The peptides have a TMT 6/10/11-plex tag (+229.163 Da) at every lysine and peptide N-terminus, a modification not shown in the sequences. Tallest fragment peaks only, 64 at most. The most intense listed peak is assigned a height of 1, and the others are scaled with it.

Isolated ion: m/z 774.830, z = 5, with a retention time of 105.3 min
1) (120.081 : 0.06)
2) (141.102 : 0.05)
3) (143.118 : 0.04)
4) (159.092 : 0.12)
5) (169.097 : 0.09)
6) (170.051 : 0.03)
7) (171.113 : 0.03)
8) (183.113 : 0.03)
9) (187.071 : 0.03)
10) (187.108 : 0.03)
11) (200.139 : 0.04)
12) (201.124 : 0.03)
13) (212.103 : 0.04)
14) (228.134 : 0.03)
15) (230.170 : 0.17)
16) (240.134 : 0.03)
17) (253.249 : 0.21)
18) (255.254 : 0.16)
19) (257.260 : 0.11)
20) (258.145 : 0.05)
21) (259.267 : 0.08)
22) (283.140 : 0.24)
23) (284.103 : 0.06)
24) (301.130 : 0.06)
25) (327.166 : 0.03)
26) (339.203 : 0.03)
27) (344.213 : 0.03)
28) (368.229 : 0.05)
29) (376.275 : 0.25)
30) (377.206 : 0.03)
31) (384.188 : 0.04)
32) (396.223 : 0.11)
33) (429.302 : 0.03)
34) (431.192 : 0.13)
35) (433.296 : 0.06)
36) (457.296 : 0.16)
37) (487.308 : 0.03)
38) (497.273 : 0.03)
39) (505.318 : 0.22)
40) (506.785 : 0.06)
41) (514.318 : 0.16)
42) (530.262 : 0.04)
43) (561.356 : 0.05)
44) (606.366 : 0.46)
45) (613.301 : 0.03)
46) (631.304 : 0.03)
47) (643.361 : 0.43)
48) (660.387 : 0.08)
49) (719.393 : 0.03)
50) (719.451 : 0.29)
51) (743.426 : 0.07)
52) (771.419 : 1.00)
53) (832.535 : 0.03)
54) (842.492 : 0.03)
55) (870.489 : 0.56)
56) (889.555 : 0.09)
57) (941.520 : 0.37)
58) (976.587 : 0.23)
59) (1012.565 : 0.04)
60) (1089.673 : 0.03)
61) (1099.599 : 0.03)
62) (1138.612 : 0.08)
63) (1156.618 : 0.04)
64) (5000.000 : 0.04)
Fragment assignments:
ion	m/z
y1 +K	376.275
y2 +E	505.318
y3 +T	606.366
y4 +I	719.451
y5 +I	832.535
y6 +G	889.555
y7 +S	976.587
y8 +I	1089.673
b2 +GG	344.213
b3 +L	457.296
b4 +G	514.318
b5 +E	643.361
b6 +Q	771.419
b7 +V	870.489
b8 +A	941.520
b9 +A	1012.565
b10 +S	1099.599
b11 +G	1156.618
y2-H2O	487.308
b11-H2O	1138.612
a3	429.302
a6	743.426
a7	842.492
int. PA-CO	141.102
int. GL-CO	143.118
int. PA	169.097
int. GL	171.113
int. IS-H2O	183.113
int. GE	187.071
int. SV	187.108
int. QV-CO	200.139
int. IS	201.124
int. NP	212.103
int. QV	228.134
int. SGI-H2O	240.134
int. SGI	258.145
int. NPA	283.140
int. WN	301.130
int. TPAN	384.188
int. PANL	396.223
int. PAFD	431.192
int. PAFDV	530.262
int. PAFDVT	631.304
imm(F)	120.081
imm(W)	159.092
cleaved tag	230.170
Plausible peptides:
1. GGLGEQVAASGISVWNPAFDVTPANLISGIITEK, confident, 99%
Explained intensity: 84%
Bonds covered: 18 of 33
Protein match: Methylthioribose-1-phosphate isomerase (KIW84_013725, A0A9D5BKZ2)
Location: 316-349
Precursor neutral mass: 3869.114 Da

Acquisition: Sample source (organism): Lathyrus oleraceus subsp. oleraceus. Proteins were digested with trypsin. What were the spectra measured on? Q Exactive.